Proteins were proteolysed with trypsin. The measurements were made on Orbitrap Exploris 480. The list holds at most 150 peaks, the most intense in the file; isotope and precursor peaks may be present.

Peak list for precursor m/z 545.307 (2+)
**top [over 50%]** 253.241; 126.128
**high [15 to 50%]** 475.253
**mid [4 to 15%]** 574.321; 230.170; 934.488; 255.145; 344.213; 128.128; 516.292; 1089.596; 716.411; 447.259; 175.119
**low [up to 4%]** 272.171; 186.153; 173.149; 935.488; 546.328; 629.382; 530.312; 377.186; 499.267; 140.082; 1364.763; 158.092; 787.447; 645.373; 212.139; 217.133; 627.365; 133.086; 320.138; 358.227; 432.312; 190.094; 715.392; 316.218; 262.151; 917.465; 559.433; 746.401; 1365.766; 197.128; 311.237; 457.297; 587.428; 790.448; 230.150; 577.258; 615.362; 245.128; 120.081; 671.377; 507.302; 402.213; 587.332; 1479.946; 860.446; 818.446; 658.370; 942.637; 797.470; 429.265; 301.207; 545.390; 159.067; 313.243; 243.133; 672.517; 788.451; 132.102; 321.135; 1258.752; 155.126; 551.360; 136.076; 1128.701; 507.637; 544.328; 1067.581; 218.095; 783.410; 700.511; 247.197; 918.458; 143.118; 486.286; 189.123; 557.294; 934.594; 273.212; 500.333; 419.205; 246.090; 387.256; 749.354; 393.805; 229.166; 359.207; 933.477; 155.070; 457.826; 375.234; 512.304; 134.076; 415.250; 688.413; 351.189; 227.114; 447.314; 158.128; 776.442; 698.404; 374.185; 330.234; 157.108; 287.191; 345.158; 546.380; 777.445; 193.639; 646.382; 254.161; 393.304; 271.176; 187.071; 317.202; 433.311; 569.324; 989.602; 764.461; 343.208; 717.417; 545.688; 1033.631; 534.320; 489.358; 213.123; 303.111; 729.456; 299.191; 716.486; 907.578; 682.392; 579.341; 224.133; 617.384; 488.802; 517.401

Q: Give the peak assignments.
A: 175.119 y1 +R | 272.171 y2 +P | 516.292 y4 +PF | 615.362 y5 +V | 746.401 y6 +M | 344.213 b1 +(+229.16)-N | 475.253 b2 +M | 574.321 b3 +V | 671.377 b4 +P | 818.446 b5 +F | 157.108 y1-H2O | 158.092 y1-NH3 | 254.161 y2-H2O | 255.145 y2-NH3 | 402.213 y3-NH3 | 499.267 y4-NH3 | 557.294 b3-NH3 | 316.218 a1 | 447.259 a2 | 790.448 a5 | 120.081 imm F | 230.170 whole tag | 126.128 tag reporter | 128.128 tag reporter

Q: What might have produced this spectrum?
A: (+229.16)-NMVPFPR
P(correct): 98%

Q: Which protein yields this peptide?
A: Tubulin beta-3 chain (TUBB3, Q13509), residues 256 to 262; number of other genes with the same peptide: 9.

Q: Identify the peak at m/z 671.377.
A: Assignment for m/z 671.377: b4, i.e. the first 4 residues (NMVP), charge 1+.

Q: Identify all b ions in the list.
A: b1, b2, b3, b4 and b5.

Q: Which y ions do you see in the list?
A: y1, y2, y4, y5 and y6.